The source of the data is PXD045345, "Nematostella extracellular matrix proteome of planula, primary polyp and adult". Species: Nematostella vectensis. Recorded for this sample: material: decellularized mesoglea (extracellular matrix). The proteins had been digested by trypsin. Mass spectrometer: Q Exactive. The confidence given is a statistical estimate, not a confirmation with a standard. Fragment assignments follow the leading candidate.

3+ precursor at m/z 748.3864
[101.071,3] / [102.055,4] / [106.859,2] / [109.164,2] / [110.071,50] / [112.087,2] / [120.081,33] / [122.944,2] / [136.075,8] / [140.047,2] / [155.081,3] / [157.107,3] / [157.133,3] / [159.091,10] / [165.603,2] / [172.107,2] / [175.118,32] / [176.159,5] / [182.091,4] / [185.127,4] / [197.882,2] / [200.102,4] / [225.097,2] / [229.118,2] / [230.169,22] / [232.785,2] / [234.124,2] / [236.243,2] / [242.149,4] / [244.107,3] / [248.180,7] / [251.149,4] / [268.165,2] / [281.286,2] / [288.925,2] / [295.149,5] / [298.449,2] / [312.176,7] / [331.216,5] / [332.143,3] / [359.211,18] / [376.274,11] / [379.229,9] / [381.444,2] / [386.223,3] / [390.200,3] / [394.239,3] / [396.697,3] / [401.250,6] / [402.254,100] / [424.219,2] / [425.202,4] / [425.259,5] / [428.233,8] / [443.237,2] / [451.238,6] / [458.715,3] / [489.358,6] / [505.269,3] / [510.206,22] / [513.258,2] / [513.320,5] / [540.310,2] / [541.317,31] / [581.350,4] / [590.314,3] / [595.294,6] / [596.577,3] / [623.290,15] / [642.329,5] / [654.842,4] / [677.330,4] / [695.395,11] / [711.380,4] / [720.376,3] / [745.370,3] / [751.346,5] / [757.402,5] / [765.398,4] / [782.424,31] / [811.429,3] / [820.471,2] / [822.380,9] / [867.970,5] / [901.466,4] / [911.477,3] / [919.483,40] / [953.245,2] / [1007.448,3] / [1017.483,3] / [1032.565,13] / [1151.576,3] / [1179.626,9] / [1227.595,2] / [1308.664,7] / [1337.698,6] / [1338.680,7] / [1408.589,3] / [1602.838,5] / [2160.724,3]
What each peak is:
| m/z | ion |
|---|---|
| 175.118 | y1 +R |
| 312.176 | y2 +H |
| 425.259 | y3 +I |
| 581.350 | y5 +GV |
| 695.395 | y6 +N |
| 782.424 | y7 +S |
| 919.483 | y8 +H |
| 1032.565 | y9 +L |
| 1179.626 | y10 +F |
| 590.314 | y10++ |
| 1308.664 | y11 +E |
| 654.842 | y11++ |
| 711.380 | y12++ +L |
| 359.211 | b1 +(+229.16)-E |
| 510.206 | b2 +C(+47.98) |
| 623.290 | b3 +L |
| 751.346 | b4 +Q |
| 822.380 | b5 +A |
| 157.107 | y1-H2O |
| 295.149 | y2-NH3 |
| 765.398 | y7-NH3 |
| 901.466 | y8-H2O |
| 451.238 | y8-H2O++ |
| 1602.838 | y14-H2O |
| 331.216 | a1 |
| 595.294 | a3 |
| 157.133 | int. AL-CO |
| 172.107 | int. QA-CO |
| 185.127 | int. AL |
| 200.102 | int. QA |
| 225.097 | int. HS |
| 242.149 | int. LQ |
| 251.149 | int. LH |
| 390.200 | int. LEF |
| 101.071 | imm(Q) |
| 102.055 | imm(E) |
| 110.071 | imm(H) |
| 112.087 | imm(R-NH3) |
| 120.081 | imm(F) |
| 230.169 | cleaved tag |
Candidate peptides:
1. (+229.16)-EC(+47.98)LQALEFLHSNGVIHR (90%)
Formula: C94[13C]4H156N27[15N]O30S
Mass error: +0.3 ppm
Order not fixed by the main ion series: G13-V14